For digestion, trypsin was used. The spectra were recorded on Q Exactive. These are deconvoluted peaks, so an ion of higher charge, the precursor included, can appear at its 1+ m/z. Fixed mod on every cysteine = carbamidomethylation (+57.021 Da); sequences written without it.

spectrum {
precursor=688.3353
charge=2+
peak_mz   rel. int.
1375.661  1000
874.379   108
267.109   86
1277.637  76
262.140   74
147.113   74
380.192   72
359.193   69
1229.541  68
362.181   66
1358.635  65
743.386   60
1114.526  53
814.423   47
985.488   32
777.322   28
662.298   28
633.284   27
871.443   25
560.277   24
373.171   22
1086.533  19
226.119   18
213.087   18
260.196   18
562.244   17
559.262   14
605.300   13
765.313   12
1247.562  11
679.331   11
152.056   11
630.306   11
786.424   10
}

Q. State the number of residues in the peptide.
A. 12 amino acid residues.

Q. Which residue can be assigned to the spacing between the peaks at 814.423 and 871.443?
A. Between the peaks lies a gap of 57.020, matching glycine (G), for which the residue mass is 57.021.

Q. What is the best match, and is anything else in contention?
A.
  RCIEALAGNEDK, confident

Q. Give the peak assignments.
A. 1375.66 is parent, 262.14 is y(2), 147.11 is y(1), 1229.54 is b(11), 743.39 is b(6), 1114.53 is b(10), 814.42 is b(7), 985.49 is b(9), 633.28 is y(6), 871.44 is b(8), 373.17 is y(3)-H2O, 1086.53 is a(10), 562.24 is y(5), 559.26 is b(4), 679.33 is parent-H2O^2+, 630.31 is b(5), 786.42 is a(7)

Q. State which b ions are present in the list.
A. b4, b5, b6, b7, b8, b9, b10 and b11.

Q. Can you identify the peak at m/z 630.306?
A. The ion b(5) accounts for m/z 630.306: the first 5 residues (RCIEA), charge 1+.